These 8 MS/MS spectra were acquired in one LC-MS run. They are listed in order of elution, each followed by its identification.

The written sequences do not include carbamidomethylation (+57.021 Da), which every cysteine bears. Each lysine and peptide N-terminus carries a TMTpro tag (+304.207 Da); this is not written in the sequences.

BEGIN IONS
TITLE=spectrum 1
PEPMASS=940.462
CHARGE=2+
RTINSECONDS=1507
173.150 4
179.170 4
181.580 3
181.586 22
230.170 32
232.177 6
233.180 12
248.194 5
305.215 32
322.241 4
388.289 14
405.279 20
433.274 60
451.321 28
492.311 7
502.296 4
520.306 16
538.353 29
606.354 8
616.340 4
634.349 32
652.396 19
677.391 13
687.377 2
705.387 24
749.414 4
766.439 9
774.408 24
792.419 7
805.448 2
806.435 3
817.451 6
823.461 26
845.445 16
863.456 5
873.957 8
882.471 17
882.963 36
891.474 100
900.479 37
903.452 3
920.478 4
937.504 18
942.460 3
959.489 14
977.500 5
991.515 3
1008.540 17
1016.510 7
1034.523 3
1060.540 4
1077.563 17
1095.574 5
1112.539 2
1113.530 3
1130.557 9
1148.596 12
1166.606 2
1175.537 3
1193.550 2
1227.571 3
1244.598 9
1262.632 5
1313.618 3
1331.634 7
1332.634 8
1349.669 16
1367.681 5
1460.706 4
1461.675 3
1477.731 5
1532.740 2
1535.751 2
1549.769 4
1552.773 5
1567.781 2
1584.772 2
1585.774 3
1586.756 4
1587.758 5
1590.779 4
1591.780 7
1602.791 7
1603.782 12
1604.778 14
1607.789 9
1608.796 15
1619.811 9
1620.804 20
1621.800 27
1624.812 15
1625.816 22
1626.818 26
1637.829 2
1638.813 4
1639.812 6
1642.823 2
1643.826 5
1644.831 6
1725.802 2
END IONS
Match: QSNAS(+79.97)ANGNNSK, 99%
Formula: C60[13C]14H125N20[15N]4O30P
Calculated monoisotopic mass: 1878.9082 Da
Bonds covered: 11 of 11
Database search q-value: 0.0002
Protein's organism: Plasmodium falciparum
Order taken from the database: none
Peak identities: 891.474 precursor-H3PO4 2+ | 433.274 b1 | 634.349 b3 | 305.215 whole tag | 538.353 y2 | 451.321 y1 | 823.461 y5 | 774.408 b5-H3PO4 | 705.387 b4 | 405.279 a1 | 652.396 y3 | 937.504 y6 | 1008.540 y7 | 1077.563 y8-H3PO4 | 520.306 b2 | 1349.669 y11-H3PO4 | 845.445 b6-H3PO4 | 959.489 b7-H3PO4 | 677.391 a4 | 1148.596 y9-H3PO4 | 1244.598 b10-H3PO4 | 766.439 y4 | 1130.557 b9-H3PO4 | 1332.634 b11-H3PO4 13C | 606.354 a3 | 1016.510 b8-H3PO4 | 1331.634 b11-H3PO4 | 492.311 a2 | 1262.632 y10-H3PO4 | 920.478 y6-NH3 | 616.340 b3-H2O | 502.296 b2-H2O | 749.414 y4-NH3 | 806.435 y5-NH3 | 991.515 y7-NH3 | 1175.537 y8 | 687.377 b4-H2O | 805.448 y5-H2O

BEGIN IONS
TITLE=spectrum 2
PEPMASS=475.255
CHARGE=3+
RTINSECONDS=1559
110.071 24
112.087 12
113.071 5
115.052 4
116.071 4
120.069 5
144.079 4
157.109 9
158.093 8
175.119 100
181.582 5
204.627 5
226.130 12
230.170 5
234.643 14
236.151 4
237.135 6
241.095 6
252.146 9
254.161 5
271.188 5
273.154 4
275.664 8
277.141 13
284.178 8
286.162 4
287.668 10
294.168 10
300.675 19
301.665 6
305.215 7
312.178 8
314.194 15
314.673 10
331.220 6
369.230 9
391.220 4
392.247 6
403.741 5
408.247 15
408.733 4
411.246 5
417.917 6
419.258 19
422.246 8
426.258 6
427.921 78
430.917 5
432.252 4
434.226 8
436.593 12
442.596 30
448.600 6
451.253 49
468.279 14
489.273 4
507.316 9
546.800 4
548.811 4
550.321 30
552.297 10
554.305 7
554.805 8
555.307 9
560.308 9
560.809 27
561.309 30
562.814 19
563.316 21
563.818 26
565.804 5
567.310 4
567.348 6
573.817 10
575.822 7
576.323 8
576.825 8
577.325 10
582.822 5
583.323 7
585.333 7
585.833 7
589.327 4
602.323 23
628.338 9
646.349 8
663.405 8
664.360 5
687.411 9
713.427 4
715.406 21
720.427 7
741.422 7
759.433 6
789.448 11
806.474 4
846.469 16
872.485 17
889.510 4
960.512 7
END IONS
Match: NTS(+79.97)GLVHRR, 95%
Formula: C50[13C]7H100N19[15N]2O19P
Calculated monoisotopic mass: 1422.7418 Da
Bonds covered: 6 of 8
Protein's organism: Plasmodium falciparum
Order taken from the database: T2-S3, G4-L5
Peak identities: 175.119 y1 | 451.253 y3-NH3 | 550.321 y4-NH3 | 442.596 precursor-H3PO4 3+ | 110.071 imm(H) | 419.258 b1 | 314.194 y2-NH3 | 468.279 y3 | 234.643 y3 2+ | 226.130 y3-NH3 2+ | 112.087 imm(R-NH3) | 369.230 y6 2+ | 157.109 y1-H2O | 284.178 y4 2+ | 275.664 y4-NH3 2+ | 646.349 b4-H3PO4 | 158.093 y1-NH3 | 663.405 y5-NH3 | 305.215 whole tag | 720.427 y6-NH3 | 567.348 y4 | 759.433 b5-H3PO4 | 331.220 y2 | 403.741 y7-H3PO4 2+ | 806.474 y7-H3PO4 | 589.327 b3-H3PO4

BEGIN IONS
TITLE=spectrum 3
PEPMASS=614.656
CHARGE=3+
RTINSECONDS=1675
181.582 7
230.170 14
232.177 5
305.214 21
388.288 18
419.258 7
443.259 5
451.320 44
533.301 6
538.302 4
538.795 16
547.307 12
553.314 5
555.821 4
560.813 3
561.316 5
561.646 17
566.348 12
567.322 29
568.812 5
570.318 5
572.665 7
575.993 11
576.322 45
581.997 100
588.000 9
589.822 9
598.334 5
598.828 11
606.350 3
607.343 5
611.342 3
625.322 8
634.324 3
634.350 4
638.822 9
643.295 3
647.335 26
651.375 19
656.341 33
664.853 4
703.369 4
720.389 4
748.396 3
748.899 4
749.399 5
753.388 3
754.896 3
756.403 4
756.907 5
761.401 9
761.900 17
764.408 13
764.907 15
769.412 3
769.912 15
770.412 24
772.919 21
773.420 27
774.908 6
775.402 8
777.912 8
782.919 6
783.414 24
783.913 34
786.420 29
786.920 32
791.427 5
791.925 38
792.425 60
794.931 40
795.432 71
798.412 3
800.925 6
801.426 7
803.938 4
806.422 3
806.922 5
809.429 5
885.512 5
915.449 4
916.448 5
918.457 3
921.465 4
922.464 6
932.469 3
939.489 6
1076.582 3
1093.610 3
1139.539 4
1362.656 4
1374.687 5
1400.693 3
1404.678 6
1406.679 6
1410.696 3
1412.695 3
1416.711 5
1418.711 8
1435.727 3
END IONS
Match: NNTS(+79.97)RYRDK, 98%
Formula: C62[13C]14H127N20[15N]4O26P
Calculated monoisotopic mass: 1840.9442 Da
Bonds covered: 6 of 8
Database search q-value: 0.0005
Protein's organism: Plasmodium falciparum
Order taken from the database: S4-R5, Y6-R7
Peak identities: 581.997 precursor-H3PO4 3+ | 451.320 y1 | 647.335 b8-H3PO4 2+ | 305.214 whole tag | 566.348 y2 | 589.822 b7-H3PO4 2+ | 419.258 b1 | 1406.679 y8-NH3 | 533.301 b2 | 885.512 y4 | 443.259 y4 2+ | 555.821 y6-H3PO4 2+ | 634.350 b3 | 703.369 b4-H3PO4 | 606.350 a3

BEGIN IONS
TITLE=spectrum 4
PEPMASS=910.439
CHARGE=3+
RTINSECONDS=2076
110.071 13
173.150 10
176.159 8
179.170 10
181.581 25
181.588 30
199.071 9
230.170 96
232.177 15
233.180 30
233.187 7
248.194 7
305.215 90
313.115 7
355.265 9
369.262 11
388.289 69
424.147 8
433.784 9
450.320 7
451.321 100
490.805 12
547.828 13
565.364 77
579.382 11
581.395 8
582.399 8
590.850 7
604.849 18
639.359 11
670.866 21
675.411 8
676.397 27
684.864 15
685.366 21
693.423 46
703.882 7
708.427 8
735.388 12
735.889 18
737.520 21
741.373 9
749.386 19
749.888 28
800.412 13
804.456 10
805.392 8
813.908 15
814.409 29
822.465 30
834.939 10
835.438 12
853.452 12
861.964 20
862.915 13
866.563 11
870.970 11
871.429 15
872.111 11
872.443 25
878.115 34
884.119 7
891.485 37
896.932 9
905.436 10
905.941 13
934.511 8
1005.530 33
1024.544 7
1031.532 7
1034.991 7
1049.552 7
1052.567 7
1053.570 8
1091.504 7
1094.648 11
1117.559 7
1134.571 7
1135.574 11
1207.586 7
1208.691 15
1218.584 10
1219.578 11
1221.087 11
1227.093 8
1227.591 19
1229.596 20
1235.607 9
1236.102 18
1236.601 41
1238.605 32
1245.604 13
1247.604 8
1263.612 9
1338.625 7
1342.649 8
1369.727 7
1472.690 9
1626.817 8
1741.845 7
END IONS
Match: KENNNCEENS(+79.97)EQNK, 99%
Formula: C89[13C]21H181N26[15N]6O43PS
Calculated monoisotopic mass: 2728.2945 Da
Bonds covered: 12 of 13
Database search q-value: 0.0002
Protein's organism: Plasmodium falciparum
Order taken from the database: N9-S10
Peak identities: 451.321 y1 | 305.215 whole tag | 565.364 y2 | 693.423 y3 | 891.485 y5-H3PO4 | 1005.530 y6-H3PO4 | 822.465 y4 | 814.409 b8 2+ 13C | 749.888 b7 2+ 13C | 676.397 y3-NH3 | 737.520 b1 | 685.366 b6 2+ 13C | 749.386 b7 2+ | 604.849 b5 2+ | 684.864 b6 2+ | 813.908 b8 2+ | 1208.691 b5 | 547.828 b4 2+ | 905.941 b10-H3PO4 2+ 13C | 490.805 b3 2+ | 1094.648 b4 | 369.262 b1 2+ | 866.563 b2 | 804.456 y4-H2O | 905.436 b10-H3PO4 2+ | 1263.612 y8-H3PO4 | 433.784 b2 2+ | 1626.817 b8 | 675.411 y3-H2O | 805.392 b8-NH3 2+ | 1134.571 y7-H3PO4

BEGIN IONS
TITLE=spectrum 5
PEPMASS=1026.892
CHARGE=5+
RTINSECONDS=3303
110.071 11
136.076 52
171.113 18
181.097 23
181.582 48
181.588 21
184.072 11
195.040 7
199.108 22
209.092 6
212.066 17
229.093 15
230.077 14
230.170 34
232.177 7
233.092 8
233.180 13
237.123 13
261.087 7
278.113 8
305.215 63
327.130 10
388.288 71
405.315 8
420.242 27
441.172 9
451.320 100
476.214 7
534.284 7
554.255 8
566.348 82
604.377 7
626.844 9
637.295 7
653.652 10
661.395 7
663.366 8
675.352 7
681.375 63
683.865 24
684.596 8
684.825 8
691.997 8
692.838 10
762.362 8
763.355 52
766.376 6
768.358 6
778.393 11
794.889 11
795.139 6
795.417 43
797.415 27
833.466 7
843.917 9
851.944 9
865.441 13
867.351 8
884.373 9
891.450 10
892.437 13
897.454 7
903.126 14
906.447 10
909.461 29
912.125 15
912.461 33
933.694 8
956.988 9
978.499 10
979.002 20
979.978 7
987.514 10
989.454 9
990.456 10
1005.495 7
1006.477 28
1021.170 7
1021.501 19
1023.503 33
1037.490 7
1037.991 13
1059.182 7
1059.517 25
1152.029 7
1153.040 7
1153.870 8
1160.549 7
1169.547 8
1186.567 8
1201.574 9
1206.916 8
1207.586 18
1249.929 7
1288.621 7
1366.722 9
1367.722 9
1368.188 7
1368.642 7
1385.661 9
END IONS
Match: DNNDGKNPEHNDDNNKPNDNLTNDEPTYNNNDDK, 99%
Formula: C186[13C]28H329N55[15N]8O82
Calculated monoisotopic mass: 5129.4213 Da
Bonds covered: 17 of 33
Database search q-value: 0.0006
Protein's organism: Plasmodium falciparum
Order taken from the database: N3-D4, G5-K6, P8-H10, N11-D12, N14-K16, P17-E25, P26-T27
Peak identities: 451.320 y1 | 566.348 y2 | 305.215 whole tag | 681.375 y3 | 763.355 b4 | 136.076 imm(Y) | 795.417 y4 | 912.461 b16 3+ 13C | 1023.503 y6 | 909.461 y5 | 1006.477 y6-NH3 | 420.242 b1 | 683.865 b7 2+ | 181.097 int. PT-H2O | 199.108 int. PT | 171.113 int. PT-CO | 912.125 b16 3+ | 229.093 int. NN | 230.077 int. ND | 1037.991 b13 2+ 13C | 892.437 y5-NH3 | 865.441 b10 2+ | 110.071 imm(H) | 778.393 y4-NH3 | 891.450 y5-H2O | 653.652 b12 3+ | 692.838 y9 2+ | 327.130 int. PND | 1367.722 b7 13C | 1366.722 b7 | 441.172 int. PNDN | 626.844 b6 2+ | 691.997 b13 3+ | 1186.567 y7 | 1169.547 y7-NH3 | 278.113 int. YN | 554.255 int. PNDNL | 663.366 y3-H2O | 979.978 b12 2+ | 534.284 b2 | 675.352 b7-NH3 2+ | 1037.490 b13 2+ | 604.377 int. GKN | 1005.495 y6-H2O | 661.395 int. NNK | 476.214 int. PTYN

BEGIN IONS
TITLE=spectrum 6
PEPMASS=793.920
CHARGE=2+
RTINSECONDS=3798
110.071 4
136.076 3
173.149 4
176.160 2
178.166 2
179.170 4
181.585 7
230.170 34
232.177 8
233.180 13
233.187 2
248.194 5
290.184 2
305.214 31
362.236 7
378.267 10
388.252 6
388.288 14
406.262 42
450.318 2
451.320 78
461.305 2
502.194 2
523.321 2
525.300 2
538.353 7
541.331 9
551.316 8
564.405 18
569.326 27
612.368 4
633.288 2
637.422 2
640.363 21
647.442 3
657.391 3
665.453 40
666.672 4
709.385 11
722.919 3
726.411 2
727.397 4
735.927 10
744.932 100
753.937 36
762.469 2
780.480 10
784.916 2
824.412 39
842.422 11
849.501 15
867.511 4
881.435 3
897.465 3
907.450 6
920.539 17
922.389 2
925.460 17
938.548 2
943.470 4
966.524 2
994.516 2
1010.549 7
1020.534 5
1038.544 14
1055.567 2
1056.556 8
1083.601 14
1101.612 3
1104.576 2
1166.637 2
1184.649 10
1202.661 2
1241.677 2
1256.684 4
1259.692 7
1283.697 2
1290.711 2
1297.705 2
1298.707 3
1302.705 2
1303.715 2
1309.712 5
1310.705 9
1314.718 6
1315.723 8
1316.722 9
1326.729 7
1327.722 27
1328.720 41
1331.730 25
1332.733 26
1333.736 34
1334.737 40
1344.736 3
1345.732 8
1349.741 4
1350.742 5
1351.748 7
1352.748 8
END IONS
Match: TYAS(+79.97)DTIK, 99%
Formula: C55[13C]14H114N11[15N]4O24P
Calculated monoisotopic mass: 1585.8250 Da
Bonds covered: 7 of 7
Protein's organism: Plasmodium falciparum
Order taken from the database: none
Peak identities: 744.932 precursor-H3PO4 2+ | 451.320 y1 | 406.262 b1 | 665.453 y3 | 824.412 b5-H3PO4 | 305.214 whole tag | 569.326 b2 | 640.363 b3 | 564.405 y2 | 925.460 b6-H3PO4 | 920.539 y6-H3PO4 | 849.501 y5-H3PO4 | 1038.544 b7-H3PO4 | 1083.601 y7-H3PO4 | 709.385 b4-H3PO4 | 780.480 y4 | 378.267 a1 | 541.331 a2 | 551.316 b2-H2O | 612.368 a3 | 136.076 imm(Y) | 647.442 y3-H2O | 784.916 precursor-H2O 2+ | 762.469 y4-H2O | 922.389 b5

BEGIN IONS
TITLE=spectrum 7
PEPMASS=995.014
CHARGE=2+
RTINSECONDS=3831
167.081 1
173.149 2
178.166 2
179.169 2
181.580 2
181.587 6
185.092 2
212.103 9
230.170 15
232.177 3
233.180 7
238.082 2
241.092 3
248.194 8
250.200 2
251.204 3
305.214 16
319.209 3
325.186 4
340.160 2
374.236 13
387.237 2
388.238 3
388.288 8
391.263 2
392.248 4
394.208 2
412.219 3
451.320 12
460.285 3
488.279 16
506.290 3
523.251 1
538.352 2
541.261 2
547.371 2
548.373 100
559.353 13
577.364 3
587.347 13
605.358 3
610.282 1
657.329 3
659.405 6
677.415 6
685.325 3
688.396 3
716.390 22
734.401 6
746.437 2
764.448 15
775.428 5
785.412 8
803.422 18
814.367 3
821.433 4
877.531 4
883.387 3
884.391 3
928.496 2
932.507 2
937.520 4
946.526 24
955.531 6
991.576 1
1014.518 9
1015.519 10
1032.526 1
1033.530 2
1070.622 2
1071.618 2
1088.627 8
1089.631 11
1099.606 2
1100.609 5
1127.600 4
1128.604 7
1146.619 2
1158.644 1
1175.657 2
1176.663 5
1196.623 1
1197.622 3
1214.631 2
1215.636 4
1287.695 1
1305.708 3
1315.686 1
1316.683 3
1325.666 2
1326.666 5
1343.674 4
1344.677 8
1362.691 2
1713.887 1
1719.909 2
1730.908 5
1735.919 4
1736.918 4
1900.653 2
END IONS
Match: S(+79.97)NVESPNISEPK, 98%
Formula: C70[13C]14H140N17[15N]4O31P
Calculated monoisotopic mass: 1988.0113 Da
Bonds covered: 9 of 11
Protein's organism: Plasmodium falciparum
Order taken from the database: S1-V3
Peak identities: 548.373 y2 | 716.390 b4-H3PO4 | 803.422 b5-H3PO4 | 488.279 b2-H3PO4 | 305.214 whole tag | 764.448 y4 | 587.347 b3-H3PO4 | 451.320 y1 | 1015.519 b7-H3PO4 13C | 212.103 int. PN | 1014.518 b7-H3PO4 | 1088.627 y7 | 659.405 y3-H2O | 677.415 y3 | 1127.600 b8-H3PO4 | 325.186 int. PNI | 877.531 y5 | 1343.674 b10-H3PO4 | 657.329 a3 | 412.219 int. SPNI | 685.325 b3 | 814.367 b4 | 883.387 b5-H2O | 1175.657 y8 | 746.437 y4-H2O | 1071.618 y7-H2O 13C | 1214.631 b9-H3PO4 | 541.261 int. PNISE | 185.092 int. SP | 1070.622 y7-H2O | 991.576 y6 | 167.081 int. SP-H2O

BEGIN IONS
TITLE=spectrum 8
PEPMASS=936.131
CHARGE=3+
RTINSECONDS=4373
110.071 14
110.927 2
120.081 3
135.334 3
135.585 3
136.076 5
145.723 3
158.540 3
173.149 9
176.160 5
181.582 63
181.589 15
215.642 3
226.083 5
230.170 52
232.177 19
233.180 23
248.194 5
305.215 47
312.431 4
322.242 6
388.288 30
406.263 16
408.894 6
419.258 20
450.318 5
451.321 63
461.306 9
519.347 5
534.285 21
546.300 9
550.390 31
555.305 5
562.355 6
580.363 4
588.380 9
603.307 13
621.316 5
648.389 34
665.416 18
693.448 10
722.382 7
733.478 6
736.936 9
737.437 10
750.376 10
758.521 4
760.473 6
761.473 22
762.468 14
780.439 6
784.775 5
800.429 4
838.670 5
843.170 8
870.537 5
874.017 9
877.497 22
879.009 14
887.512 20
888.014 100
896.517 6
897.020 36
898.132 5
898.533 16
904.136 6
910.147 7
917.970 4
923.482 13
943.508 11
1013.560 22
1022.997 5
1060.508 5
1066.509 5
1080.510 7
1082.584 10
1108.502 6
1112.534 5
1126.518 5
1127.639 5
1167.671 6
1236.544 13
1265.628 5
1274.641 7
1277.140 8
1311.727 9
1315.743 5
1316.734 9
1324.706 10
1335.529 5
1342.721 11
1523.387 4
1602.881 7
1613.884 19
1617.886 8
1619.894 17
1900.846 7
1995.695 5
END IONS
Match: NDS(+79.97)FNENEPKYDDVK, 99%
Formula: C101[13C]21H188N23[15N]6O43P
Calculated monoisotopic mass: 2805.3680 Da
Bonds covered: 8 of 14
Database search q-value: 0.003
Protein's organism: Plasmodium falciparum
Order taken from the database: S3-E8, P9-K10
Peak identities: 451.321 y1 | 305.215 whole tag | 648.389 y3-NH3 | 550.390 y2 | 534.285 b2 | 419.258 b1 | 665.416 y3 | 923.482 int. PKYDD | 603.307 b3-H3PO4 | 1236.544 b8-H3PO4 | 943.508 y5 | 737.437 y7 2+ 13C | 750.376 b4-H3PO4 | 736.936 y7 2+ | 780.439 y4 | 136.076 imm(Y) | 120.081 imm(F)

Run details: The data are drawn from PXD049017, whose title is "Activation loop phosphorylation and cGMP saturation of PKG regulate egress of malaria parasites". The sample was obtained from Plasmodium falciparum 3D7. Sample conditions: strain: 3D7; material: schizonts; treatment: compound 2 for 2 h then washout for 15 min; extract: phosphopeptides (SMOAC TiO2 and Fe-NTA), high pH reversed-phase fraction; tmt mix: PKG-GFP control, pkg T695A and pkg T695E lines (rapamycin treated), 3 biological x 2 technical replicates; fraction: 4. Enzyme used for proteolysis: trypsin. Spectra from Orbitrap Eclipse, fragmentation method HCD.